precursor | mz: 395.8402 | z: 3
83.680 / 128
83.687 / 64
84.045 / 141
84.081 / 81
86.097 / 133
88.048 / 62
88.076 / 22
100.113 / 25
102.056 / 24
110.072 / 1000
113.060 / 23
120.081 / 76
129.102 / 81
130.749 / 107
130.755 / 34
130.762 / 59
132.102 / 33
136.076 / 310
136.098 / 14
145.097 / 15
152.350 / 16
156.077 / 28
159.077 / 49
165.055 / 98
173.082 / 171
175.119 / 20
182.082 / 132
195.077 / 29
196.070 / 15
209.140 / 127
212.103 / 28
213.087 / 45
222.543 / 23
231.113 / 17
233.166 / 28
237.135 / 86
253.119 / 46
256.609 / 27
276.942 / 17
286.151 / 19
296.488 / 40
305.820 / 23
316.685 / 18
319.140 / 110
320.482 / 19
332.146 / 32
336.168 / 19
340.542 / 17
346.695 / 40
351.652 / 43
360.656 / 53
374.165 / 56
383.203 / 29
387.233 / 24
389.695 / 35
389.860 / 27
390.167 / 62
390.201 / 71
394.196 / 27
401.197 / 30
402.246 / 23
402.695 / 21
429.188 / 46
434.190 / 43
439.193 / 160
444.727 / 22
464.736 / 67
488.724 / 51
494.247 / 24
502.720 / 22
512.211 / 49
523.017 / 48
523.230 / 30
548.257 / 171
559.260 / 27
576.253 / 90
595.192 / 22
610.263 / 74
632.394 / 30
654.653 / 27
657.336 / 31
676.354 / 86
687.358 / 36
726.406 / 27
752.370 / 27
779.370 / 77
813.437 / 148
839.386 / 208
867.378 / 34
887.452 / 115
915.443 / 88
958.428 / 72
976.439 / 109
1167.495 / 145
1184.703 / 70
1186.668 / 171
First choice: HVSDHSGFHY
Probability correct: 0.99
Modified residues: none; Molecular formula: C53H68N16O16; Calculated monoisotopic mass: 1184.4999 Da; Precursor mass error: -1.0 ppm; Cleavages seen: 7 of 9; Taxon: Homo sapiens; Order not shown by the fragments: H1-V2, S3-D4
Annotated peaks: 110.07 H immonium, 120.08 F immonium, 136.08 Y immonium, 182.08 y1, 209.14 a2, 237.14 b2, 319.14 y2, 332.15 b6++, 351.65 b7-H2O++, 360.66 b7++, 374.17 y6++, 390.17 prec-NH3+++, 429.19 internal-HSGF, 434.19 b8++, 439.19 b4, 502.72 b9++, 523.23 y4, 548.26 a5, 576.25 b5, 610.26 y5, 867.38 b8

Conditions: Taxon: Homo sapiens. Sample preparation did not include digestion with a protease. Measurements were performed with Q Exactive HF as the instrument.